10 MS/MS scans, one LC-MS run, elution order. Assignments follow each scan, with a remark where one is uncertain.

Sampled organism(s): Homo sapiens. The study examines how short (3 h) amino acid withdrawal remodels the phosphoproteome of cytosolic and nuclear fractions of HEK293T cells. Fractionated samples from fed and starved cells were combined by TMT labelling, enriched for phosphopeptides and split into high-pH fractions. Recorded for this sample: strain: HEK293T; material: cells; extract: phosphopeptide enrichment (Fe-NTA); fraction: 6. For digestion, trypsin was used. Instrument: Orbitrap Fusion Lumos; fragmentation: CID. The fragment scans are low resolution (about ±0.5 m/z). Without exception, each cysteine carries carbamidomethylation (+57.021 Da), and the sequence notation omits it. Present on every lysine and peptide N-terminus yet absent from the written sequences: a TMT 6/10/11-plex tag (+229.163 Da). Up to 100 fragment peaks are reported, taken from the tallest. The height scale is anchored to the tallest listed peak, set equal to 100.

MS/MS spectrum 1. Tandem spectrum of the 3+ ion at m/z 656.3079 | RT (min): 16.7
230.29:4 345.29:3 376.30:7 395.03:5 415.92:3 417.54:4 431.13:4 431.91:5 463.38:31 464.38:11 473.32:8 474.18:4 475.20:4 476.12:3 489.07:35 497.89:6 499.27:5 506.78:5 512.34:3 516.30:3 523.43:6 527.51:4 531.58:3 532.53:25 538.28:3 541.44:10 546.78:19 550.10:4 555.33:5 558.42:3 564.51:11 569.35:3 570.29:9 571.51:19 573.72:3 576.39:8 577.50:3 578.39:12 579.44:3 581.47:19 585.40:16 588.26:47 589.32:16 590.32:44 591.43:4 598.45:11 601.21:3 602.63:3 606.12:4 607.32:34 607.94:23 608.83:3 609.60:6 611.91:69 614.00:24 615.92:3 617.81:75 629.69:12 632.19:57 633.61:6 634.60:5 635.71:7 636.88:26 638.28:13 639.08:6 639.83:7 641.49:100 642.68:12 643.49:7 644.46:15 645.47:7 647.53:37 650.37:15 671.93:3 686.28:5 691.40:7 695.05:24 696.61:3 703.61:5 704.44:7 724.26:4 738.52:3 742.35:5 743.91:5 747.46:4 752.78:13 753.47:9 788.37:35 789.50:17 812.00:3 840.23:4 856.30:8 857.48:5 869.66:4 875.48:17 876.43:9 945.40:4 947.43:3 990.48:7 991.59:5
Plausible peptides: {"DSSS[Phospho]PGHDSPLDSK": 0.60, "DSS[Phospho]SPGHDSPLDSK": 0.20, "DS[Phospho]SSPGHDSPLDSK": 0.20}
Too few site-determining ions to place the modification firmly.
Identified fragments, taking the likeliest candidate: [(345.29, "b1"), (376.30, "y1"), (463.38, "y2"), (464.38, "y2 isotope"), (489.07, "b7 2+"), (497.89, "b8-H3PO4 2+"), (541.44, "b9-H3PO4 2+"), (546.78, "b8 2+"), (564.51, "y8 2+"), (578.39, "y3"), (579.44, "y3 isotope"), (581.47, "b9-H2O 2+"), (588.26, "b4-H3PO4"), (589.32, "b4-H3PO4 isotope"), (590.32, "b9 2+"), (629.69, "b10-H2O 2+"), (641.49, "y10 2+"), (650.37, "parent-H2O 3+"), (686.28, "b4"), (691.40, "y4"), (742.35, "b6-H3PO4"), (747.46, "b13-H3PO4 2+"), (752.78, "b12 2+"), (788.37, "y5"), (789.50, "y5 isotope"), (840.23, "b6"), (875.48, "y6"), (876.43, "y6 isotope"), (990.48, "y7"), (991.59, "y7 isotope")]

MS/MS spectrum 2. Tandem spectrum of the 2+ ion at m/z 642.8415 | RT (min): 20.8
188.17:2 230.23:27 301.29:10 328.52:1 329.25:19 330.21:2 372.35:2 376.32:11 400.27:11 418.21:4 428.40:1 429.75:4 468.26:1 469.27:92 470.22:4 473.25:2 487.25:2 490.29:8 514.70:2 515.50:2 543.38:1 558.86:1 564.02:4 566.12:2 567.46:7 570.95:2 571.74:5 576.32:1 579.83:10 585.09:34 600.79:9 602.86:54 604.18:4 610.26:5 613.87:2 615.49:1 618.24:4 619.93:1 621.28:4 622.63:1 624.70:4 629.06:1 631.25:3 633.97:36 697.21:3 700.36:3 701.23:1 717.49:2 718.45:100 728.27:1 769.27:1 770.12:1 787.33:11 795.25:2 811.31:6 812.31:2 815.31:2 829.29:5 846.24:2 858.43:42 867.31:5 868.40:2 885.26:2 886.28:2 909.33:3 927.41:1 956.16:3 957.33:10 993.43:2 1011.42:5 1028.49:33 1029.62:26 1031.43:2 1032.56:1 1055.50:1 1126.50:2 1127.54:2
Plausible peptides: {"VAS[Phospho]PMNK": 0.99}
Monoisotopic mass: 1283.6715 Da
Precursor mass error: -2.3 ppm
Identified fragments: [(301.29, "a1"), (329.25, "b1"), (376.32, "y1"), (400.27, "b2"), (429.75, "y6-H3PO4 2+"), (469.27, "b3-H3PO4"), (470.22, "b3-H3PO4 isotope"), (473.25, "y2-NH3"), (490.29, "y2"), (621.28, "y3"), (633.97, "parent-H2O 2+"), (718.45, "y4"), (787.33, "y5-H3PO4"), (795.25, "b5"), (811.31, "b6-H3PO4"), (812.31, "b6-H3PO4 isotope"), (858.43, "y6-H3PO4"), (909.33, "b6")]

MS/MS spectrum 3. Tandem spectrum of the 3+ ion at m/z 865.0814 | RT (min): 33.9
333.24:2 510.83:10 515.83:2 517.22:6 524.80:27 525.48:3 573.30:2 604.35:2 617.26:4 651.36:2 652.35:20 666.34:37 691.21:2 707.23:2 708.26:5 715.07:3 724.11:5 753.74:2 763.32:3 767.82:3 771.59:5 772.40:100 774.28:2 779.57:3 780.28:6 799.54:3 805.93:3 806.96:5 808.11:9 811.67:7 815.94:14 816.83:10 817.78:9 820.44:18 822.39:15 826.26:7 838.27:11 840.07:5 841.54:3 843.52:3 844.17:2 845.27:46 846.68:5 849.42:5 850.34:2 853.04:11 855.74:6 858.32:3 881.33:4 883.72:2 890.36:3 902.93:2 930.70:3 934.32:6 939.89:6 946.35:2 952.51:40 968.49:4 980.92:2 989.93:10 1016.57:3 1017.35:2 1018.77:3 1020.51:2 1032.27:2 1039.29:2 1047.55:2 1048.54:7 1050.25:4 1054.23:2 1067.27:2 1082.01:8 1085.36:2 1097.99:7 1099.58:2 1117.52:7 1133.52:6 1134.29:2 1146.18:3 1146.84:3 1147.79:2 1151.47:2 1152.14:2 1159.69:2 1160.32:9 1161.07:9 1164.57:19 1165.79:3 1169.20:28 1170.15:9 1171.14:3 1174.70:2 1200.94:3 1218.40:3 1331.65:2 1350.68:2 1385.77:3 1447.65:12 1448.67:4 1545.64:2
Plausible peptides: {"ASESSKPWPDATYGTGS[Phospho]ASR": 0.80, "ASESSKPWPDATYGT[Phospho]GSASR": 0.10, "ASESSKPWPDATYGTGSAS[Phospho]R": 0.05}
Too few site-determining ions to place the modification firmly.
Identified fragments, taking the likeliest candidate: [(524.80, "b6 2+"), (604.35, "b4"), (617.26, "y7-H3PO4"), (666.34, "b8 2+"), (772.40, "b10 2+"), (780.28, "y8-H3PO4"), (808.11, "b11 2+"), (881.33, "y9-H3PO4"), (902.93, "y15-H3PO4 2+"), (968.49, "b14 2+"), (989.93, "y17-H3PO4 2+"), (1048.54, "b6"), (1082.01, "b17-H3PO4 2+"), (1097.99, "y19-H3PO4 2+"), (1117.52, "b18-H3PO4 2+"), (1161.07, "b19-H3PO4 2+"), (1164.57, "y12-H3PO4"), (1350.68, "y13-H3PO4"), (1447.65, "y14-H3PO4"), (1545.64, "y14")]

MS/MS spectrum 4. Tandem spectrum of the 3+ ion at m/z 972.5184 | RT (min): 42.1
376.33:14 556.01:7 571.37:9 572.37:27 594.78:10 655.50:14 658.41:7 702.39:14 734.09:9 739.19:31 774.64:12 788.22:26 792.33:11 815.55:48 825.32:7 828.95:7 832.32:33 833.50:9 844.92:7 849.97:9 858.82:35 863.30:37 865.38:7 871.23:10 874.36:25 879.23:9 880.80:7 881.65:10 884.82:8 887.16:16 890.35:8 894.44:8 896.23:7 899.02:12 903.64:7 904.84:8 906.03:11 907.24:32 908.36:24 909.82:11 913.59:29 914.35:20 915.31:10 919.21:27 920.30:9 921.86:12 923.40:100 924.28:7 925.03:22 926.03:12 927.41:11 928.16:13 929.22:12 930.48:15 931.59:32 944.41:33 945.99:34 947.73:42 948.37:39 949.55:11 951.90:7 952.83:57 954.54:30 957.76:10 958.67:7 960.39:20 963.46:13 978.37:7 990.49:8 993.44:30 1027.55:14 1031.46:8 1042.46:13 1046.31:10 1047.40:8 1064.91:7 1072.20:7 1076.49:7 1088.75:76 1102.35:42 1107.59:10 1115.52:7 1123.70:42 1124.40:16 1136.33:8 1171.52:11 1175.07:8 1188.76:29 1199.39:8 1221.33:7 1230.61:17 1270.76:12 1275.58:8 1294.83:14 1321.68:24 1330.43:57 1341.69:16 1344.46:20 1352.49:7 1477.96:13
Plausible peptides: {"NTETSKS[Phospho]PEKDVPMVEK": 0.90, "NTETS[Phospho]KSPEKDVPMVEK": 0.05}
Too few site-determining ions to place the modification firmly.
Monoisotopic mass: 2914.5534 Da
Precursor mass error: -6.9 ppm
Identified fragments, taking the likeliest candidate: [(376.33, "y1"), (594.78, "b7-H3PO4 2+"), (658.41, "b4-NH3"), (702.39, "y8 2+"), (815.55, "y10 2+"), (832.32, "y5"), (833.50, "y5 isotope"), (849.97, "y11-H3PO4 2+"), (899.02, "y11 2+"), (913.59, "y6-H2O"), (931.59, "y6"), (944.41, "b11-H3PO4 2+"), (993.44, "b11 2+ or b12-H3PO4 2+"), (1042.46, "b12 2+ or b13-H3PO4 2+"), (1072.20, "y13-H3PO4 2+"), (1107.59, "b14-H3PO4 2+"), (1171.52, "y14 2+"), (1188.76, "b7-H3PO4"), (1270.76, "b16 2+")]

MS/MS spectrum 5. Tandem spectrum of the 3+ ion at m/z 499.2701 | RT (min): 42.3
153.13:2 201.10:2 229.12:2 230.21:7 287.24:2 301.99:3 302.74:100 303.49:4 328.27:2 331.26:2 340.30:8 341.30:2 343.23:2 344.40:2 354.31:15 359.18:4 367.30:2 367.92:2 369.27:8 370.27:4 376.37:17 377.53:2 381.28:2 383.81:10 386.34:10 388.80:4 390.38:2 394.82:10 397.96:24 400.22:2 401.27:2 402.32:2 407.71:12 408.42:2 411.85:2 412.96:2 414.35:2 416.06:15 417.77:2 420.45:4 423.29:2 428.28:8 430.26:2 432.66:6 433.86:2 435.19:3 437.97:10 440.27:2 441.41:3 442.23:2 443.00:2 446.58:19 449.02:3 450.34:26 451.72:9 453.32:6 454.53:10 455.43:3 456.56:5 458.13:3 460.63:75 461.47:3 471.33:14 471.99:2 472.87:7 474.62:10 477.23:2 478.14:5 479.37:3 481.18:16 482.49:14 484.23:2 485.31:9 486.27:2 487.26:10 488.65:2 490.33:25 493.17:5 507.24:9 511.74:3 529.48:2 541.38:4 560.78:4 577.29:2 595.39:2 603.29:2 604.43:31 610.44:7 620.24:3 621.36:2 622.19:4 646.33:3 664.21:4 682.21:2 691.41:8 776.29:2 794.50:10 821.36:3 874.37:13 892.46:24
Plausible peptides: {"TPLS[Phospho]PSPMK": 0.99}
Monoisotopic mass: 1494.7923 Da
Precursor mass error: -2.6 ppm
Identified fragments: [(302.74, "y3 2+"), (331.26, "b1"), (354.31, "b5-H3PO4 2+"), (376.37, "y1"), (377.53, "y1 isotope"), (394.82, "y5 2+"), (397.96, "b6-H3PO4 2+"), (428.28, "b2"), (437.97, "b6-H2O 2+"), (446.58, "b7-H3PO4 2+ or b6 2+"), (490.33, "y2-NH3"), (507.24, "y2"), (541.38, "b3"), (604.43, "y3"), (610.44, "b4-H3PO4"), (691.41, "y4"), (794.50, "b6-H3PO4"), (874.37, "b6-H2O"), (892.46, "b6")]

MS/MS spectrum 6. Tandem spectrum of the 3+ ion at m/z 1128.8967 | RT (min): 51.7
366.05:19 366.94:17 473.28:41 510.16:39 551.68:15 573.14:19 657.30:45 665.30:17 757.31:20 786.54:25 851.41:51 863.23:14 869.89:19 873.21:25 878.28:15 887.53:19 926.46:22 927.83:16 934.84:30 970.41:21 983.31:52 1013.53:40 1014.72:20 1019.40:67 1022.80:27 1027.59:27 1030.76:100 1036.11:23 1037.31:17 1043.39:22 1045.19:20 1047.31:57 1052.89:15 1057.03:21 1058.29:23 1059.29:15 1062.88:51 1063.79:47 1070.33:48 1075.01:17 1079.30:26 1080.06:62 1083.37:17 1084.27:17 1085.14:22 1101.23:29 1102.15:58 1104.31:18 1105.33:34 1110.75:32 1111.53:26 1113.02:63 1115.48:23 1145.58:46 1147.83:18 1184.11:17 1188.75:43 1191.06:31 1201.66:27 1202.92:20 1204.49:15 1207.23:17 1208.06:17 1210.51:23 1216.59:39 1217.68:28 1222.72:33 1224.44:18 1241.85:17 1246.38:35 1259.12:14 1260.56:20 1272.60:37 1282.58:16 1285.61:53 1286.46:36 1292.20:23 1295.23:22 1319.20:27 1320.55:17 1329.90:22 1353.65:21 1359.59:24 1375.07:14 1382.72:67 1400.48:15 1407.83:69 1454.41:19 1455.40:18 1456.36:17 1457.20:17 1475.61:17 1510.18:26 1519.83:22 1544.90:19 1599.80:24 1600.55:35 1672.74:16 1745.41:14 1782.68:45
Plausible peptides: {"VDEGAGDSAAVASGGAQTLALAGS[Phospho]PAPSGHPK": 0.95}
Monoisotopic mass: 3383.6764 Da
Precursor mass error: -2.4 ppm
Identified fragments: [(473.28, "y2"), (573.14, "b3"), (657.30, "y18 3+"), (665.30, "y12-H3PO4 2+"), (851.41, "y6"), (873.21, "b7"), (887.53, "b18 2+"), (970.41, "b20-H2O 2+"), (1013.53, "y19 2+"), (1019.40, "y8 or y31 3+"), (1036.11, "b21 2+"), (1057.03, "y20 2+"), (1145.58, "y10-H3PO4"), (1201.66, "b11"), (1216.59, "y11-H3PO4"), (1217.68, "y11-H3PO4 isotope"), (1272.60, "b12"), (1359.59, "b13 or b28 2+"), (1407.83, "b30-H3PO4 2+"), (1519.83, "y31-H2O 2+"), (1672.74, "b17")]

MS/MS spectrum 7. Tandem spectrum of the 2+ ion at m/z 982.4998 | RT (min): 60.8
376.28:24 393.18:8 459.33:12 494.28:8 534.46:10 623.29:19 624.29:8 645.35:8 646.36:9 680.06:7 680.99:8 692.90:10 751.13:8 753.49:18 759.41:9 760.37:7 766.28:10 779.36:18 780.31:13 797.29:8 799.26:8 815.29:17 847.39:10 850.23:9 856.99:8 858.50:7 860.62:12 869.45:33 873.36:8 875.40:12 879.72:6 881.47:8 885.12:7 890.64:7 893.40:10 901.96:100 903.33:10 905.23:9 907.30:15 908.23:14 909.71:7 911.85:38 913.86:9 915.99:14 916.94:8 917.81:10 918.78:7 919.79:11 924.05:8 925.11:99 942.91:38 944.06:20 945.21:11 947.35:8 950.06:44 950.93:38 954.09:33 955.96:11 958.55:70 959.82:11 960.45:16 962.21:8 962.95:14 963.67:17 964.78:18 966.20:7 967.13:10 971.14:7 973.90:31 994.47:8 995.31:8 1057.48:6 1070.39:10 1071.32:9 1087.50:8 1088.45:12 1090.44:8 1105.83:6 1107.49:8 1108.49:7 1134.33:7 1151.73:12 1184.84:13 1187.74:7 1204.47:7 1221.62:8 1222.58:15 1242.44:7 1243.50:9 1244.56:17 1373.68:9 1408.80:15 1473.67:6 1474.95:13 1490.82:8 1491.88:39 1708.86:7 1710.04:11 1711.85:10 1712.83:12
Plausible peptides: {"YTEGVQSLNWT[Phospho]K": 0.85, "anything else": 0.15}
Monoisotopic mass: 1962.9858 Da
Precursor mass error: -0.4 ppm
Identified fragments: [(376.28, "y1"), (393.18, "b1"), (459.33, "y2-H3PO4"), (494.28, "b2"), (623.29, "b3"), (624.29, "b3 isotope"), (645.35, "y3-H3PO4"), (759.41, "y4-H3PO4"), (779.36, "b5"), (907.30, "b6"), (973.90, "parent-H2O 2+"), (994.47, "b7"), (1057.48, "y6"), (1087.50, "y7-H3PO4"), (1090.44, "b8-NH3"), (1107.49, "b8"), (1204.47, "b9-NH3"), (1221.62, "b9"), (1243.50, "y9-H3PO4"), (1473.67, "y11-H3PO4"), (1490.82, "b11-H3PO4")]

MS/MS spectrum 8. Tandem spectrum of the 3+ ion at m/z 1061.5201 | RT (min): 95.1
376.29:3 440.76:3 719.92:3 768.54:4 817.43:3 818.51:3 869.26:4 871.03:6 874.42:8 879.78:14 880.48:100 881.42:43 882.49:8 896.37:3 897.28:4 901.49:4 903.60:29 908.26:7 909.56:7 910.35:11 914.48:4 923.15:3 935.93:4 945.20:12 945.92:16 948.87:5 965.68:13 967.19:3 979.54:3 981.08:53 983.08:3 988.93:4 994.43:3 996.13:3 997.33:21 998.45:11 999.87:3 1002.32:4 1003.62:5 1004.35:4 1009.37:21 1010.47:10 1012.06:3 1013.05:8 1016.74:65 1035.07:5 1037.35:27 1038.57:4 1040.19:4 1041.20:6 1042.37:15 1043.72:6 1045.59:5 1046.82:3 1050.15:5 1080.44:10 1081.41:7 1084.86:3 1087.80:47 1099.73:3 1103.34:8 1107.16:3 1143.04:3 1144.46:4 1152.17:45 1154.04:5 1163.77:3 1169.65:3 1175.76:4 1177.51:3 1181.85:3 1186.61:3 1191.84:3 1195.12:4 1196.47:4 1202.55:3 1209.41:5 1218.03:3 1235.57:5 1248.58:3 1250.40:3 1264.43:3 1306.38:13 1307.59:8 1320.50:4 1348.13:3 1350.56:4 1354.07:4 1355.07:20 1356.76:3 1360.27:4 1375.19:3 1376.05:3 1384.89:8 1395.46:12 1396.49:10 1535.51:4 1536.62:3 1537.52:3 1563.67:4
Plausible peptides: {"CGT[Phospho]LGAQPDGEPAALAAAAAAEPPFYK": 0.90}
Monoisotopic mass: 3181.5561 Da
Precursor mass error: -5.5 ppm
Identified fragments: [(376.29, "y1"), (869.26, "b6"), (880.48, "y5"), (881.42, "y5 isotope"), (896.37, "b17-H3PO4 2+"), (910.35, "b16 2+"), (945.92, "b17 2+"), (981.08, "b18 2+"), (997.33, "b7"), (998.45, "b7 isotope"), (1009.37, "y6"), (1010.47, "y6 isotope"), (1016.74, "b19 2+"), (1080.44, "y7"), (1081.41, "y7 isotope"), (1087.80, "b21 2+"), (1152.17, "b22 2+"), (1209.41, "b9"), (1348.13, "y26-H3PO4 2+"), (1355.07, "b26-H3PO4 2+"), (1395.46, "b11"), (1396.49, "b11 isotope"), (1563.67, "b13")]

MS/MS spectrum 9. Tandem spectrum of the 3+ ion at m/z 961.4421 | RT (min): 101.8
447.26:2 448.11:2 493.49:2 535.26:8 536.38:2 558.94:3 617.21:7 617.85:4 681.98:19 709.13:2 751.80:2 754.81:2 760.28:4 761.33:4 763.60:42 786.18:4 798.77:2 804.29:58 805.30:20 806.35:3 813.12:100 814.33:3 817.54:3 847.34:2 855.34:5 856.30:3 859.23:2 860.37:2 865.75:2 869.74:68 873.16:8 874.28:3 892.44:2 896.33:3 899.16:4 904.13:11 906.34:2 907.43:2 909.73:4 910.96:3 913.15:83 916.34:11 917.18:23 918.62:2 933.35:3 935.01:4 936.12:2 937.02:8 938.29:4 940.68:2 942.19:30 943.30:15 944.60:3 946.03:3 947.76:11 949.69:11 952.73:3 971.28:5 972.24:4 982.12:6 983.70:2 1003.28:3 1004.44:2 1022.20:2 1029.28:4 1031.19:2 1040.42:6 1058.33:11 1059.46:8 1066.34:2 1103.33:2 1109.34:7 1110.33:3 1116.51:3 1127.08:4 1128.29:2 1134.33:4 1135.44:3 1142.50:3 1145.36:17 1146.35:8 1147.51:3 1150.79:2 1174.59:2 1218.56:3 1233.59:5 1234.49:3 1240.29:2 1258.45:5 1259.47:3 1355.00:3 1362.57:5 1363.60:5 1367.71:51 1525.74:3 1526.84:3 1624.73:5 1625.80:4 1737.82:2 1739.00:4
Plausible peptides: {"SESGGLGVSMVEYVLSSS[Phospho]PGDSCLR": 0.95}
Monoisotopic mass: 2881.3078 Da
Precursor mass error: -1.1 ppm
Identified fragments: [(448.11, "y3"), (535.26, "y4"), (536.38, "y4 isotope"), (681.98, "b12 2+"), (760.28, "b6"), (763.60, "b13 2+"), (804.29, "y7"), (805.30, "y7 isotope"), (813.12, "b14 2+"), (869.74, "b15 2+"), (904.13, "b16-H2O 2+"), (913.15, "b16 2+"), (916.34, "b8"), (935.01, "y17-H3PO4 2+"), (947.76, "b17-H2O 2+"), (971.28, "y8"), (972.24, "y8 isotope"), (1058.33, "y9"), (1059.46, "y9 isotope"), (1116.51, "b10-H2O"), (1145.36, "y10"), (1146.35, "y10 isotope"), (1174.59, "b21 2+"), (1233.59, "b11"), (1258.45, "y11"), (1362.57, "b12"), (1363.60, "b12 isotope"), (1525.74, "b13"), (1526.84, "b13 isotope"), (1624.73, "b14"), (1625.80, "b14 isotope"), (1737.82, "b15")]

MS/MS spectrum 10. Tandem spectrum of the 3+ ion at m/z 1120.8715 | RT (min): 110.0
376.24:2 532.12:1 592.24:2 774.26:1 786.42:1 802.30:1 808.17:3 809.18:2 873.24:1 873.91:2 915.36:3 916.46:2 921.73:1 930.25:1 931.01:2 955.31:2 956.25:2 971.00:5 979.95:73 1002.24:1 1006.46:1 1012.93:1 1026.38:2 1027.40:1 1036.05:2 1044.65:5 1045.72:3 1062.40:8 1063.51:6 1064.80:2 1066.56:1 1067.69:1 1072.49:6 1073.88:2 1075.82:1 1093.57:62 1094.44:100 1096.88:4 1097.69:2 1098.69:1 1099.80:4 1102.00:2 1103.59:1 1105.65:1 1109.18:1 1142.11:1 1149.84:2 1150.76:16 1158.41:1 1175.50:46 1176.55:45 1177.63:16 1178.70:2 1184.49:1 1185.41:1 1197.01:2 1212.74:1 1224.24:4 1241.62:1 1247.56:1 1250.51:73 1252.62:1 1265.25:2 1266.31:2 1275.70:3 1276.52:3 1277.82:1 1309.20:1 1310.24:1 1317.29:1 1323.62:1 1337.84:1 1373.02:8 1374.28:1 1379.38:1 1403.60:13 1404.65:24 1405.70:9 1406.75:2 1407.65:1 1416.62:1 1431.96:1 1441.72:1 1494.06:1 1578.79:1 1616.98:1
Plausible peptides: {"ELENAEFIPMPDS[Phospho]PSPLSAAFSESEK": 0.75, "ELENAEFIPMPDSPS[Phospho]PLSAAFSESEK": 0.25}
Too few site-determining ions to place the modification firmly.
Identified fragments, taking the likeliest candidate: [(376.24, "y1"), (873.91, "y14 2+"), (915.36, "b6"), (916.46, "b6 isotope"), (955.31, "y6"), (979.95, "y16 2+"), (1062.40, "b7"), (1063.51, "b7 isotope"), (1093.57, "y18 2+"), (1175.50, "b8"), (1403.60, "b10")]